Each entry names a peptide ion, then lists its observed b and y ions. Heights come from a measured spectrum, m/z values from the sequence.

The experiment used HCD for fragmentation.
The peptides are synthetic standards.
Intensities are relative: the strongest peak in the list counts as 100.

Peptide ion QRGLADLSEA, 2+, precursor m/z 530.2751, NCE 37
	641.337 100 <b6>
	754.421 18 <b7>
	841.453 14 <b8>
	526.310 9 <b5>
	321.172 5 <b6++>
	219.098 4 <y2>
	285.167 4 <b2>
	455.272 4 <b4>
	970.495 3 <b9>
	306.130 2 <y3>
	421.230 2 <b8++>

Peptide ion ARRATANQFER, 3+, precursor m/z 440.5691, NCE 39
	175.119 100 <y1>
	435.239 48 <b8++>
	451.230 41 <y3>
	304.162 39 <y2>
	371.209 31 <b7++>
	579.289 21 <y4>
	192.627 16 <b3++>
	693.331 15 <y5>
	508.773 9 <b9++>
	573.294 9 <b10++>
	627.369 8 <b6>
	314.188 7 <b6++>
	546.781 6 <y9++>
	764.369 6 <y6>

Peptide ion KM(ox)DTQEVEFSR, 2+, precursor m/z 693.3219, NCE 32
	1110.506 100 <y9>
	995.479 62 <y8>
	766.373 41 <y6>
	637.330 38 <y5>
	894.432 35 <y7>
	538.262 30 <y4>
	1257.542 29 <y10>
	409.219 28 <y3>
	175.119 14 <y1>
	262.151 11 <y2>
	276.138 11 <b2>
	391.165 10 <b3>
	620.271 5 <b5>
	749.313 5 <b6>
	492.212 3 <b4>
	629.274 3 <y10++>
	848.382 3 <b7>
	1124.493 2 <b9>
	1211.525 1 <b10>